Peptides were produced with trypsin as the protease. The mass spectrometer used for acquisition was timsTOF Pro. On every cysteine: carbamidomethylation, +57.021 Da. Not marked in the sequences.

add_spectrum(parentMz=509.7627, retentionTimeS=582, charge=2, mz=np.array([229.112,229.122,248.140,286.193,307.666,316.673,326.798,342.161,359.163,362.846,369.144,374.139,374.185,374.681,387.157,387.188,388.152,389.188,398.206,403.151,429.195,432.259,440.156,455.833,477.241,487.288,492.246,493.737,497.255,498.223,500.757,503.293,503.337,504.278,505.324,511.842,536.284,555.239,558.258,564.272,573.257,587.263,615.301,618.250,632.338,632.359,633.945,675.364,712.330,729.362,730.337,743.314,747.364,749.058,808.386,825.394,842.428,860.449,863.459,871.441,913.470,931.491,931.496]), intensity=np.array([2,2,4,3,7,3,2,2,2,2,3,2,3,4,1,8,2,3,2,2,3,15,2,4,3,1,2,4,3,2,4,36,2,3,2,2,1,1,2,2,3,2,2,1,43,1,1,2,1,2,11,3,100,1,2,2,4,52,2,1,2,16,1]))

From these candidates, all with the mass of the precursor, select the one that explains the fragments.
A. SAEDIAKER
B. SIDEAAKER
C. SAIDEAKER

SAIDEAKER, choice C.

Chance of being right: 0.99
Interpreted peaks:
| m/z | ion |
|---|---|
| 432.26 | y3 |
| 503.29 | y4 |
| 632.34 | y5 |
| 316.67 | y5^2 |
| 747.36 | y6 |
| 374.19 | y6^2 |
| 860.45 | y7 |
| 931.49 | y8 |
| 387.19 | b4 |
| 587.26 | b6 |
| 615.30 | y5-NH3 |
| 307.67 | y5-H2O^2 |
| 729.36 | y6-H2O |
| 730.34 | y6-NH3 |
| 842.43 | y7-H2O |
| 913.47 | y8-H2O |
| 498.22 | b5-H2O |
| 500.76 | prec-H2O^2 |